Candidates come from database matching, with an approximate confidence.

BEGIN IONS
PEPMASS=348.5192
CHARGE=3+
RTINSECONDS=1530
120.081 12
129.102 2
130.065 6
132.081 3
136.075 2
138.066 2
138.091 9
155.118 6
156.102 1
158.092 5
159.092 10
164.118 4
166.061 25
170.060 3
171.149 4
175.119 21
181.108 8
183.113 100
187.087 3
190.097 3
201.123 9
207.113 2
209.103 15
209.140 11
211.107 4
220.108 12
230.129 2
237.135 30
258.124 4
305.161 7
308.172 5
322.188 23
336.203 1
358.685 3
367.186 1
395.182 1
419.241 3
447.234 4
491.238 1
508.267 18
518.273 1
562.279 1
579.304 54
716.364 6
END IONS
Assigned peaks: 175.119 y1+ +R, 322.188 y2+ +F, 508.267 y3+ +W, 579.304 y4+ +A, 716.364 y5+ +H, 358.685 y5++, 158.092 y1-NH3+, 305.161 y2-NH3+, 491.238 y3-NH3+, 562.279 y4-NH3+, 211.107 b2-H2O+, 447.234 b4-H2O+, 518.273 b5-H2O+, 201.123 a2+, 308.172 int(VHA), 336.203 int(VVH), 395.182 int(HAW), 120.081 imm(F), 159.092 imm(W)
Candidates:
#1 EVVHAWFR: 99%
Elemental formula: C50H70N14O11; Error: +0.9 ppm

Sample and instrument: Organism(s): Gallus gallus. Enzyme: trypsin. Which instrument and fragmentation? Q Exactive HF and HCD.